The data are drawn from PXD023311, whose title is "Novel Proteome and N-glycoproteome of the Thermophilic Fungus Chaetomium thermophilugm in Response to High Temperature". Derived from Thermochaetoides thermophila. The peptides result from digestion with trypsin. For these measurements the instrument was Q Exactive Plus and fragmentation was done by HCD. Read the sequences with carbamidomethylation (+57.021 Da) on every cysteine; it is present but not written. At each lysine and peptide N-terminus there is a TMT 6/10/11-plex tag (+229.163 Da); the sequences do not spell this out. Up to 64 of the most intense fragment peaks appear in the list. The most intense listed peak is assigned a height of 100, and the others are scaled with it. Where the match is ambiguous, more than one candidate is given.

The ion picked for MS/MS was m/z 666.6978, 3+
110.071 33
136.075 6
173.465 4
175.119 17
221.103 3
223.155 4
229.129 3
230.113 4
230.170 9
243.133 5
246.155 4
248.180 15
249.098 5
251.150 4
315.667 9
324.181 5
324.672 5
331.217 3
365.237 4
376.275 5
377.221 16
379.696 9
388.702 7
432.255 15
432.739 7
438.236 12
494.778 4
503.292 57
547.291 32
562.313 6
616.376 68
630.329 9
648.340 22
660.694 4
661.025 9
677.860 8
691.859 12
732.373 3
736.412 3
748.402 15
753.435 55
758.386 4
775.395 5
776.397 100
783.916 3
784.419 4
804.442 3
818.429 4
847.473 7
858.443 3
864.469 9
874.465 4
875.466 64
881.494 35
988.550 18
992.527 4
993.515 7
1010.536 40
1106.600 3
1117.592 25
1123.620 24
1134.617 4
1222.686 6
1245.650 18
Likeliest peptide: TTDTQVLEQHLASVAR
P(correct): 0.99
Molecular formula: C82[13C]4H145N24[15N]O29
Cleavages seen: 13 of 15
Protein's organism: Chaetomium thermophilum
Precursor neutral mass: 1997.072 Da
Matched peaks:
  110.071 H immonium
  175.119 y1
  223.155 int. HL-28
  229.129 y2-17
  230.113 int. TQ
  230.170 cleaved tag
  243.133 int. LE
  246.155 y2
  251.150 int. HL
  331.217 b1
  377.221 y7^2+
  432.255 y4
  432.739 y8-17^2+
  503.292 y5
  547.291 b3
  562.313 y10^2+
  616.376 y6
  630.329 b4-18
  648.340 b4
  660.694 precursor-18^3+
  661.025 precursor-17^3+
  691.859 b10^2+
  736.412 y7-17
  748.402 b11^2+
  753.435 y7
  758.386 b5-18
  776.397 b5
  783.916 b12^2+
  784.419 b12^2+ iso1
  818.429 b13-18^2+
  847.473 a6
  858.443 b6-17
  864.469 y8-17
  875.466 b6
  881.494 y8
  988.550 b7
  992.527 y9-18
  993.515 y9-17
  1010.536 y9
  1106.600 y10-17
  1117.592 b8
  1123.620 y10
  1222.686 y11
  1245.650 b9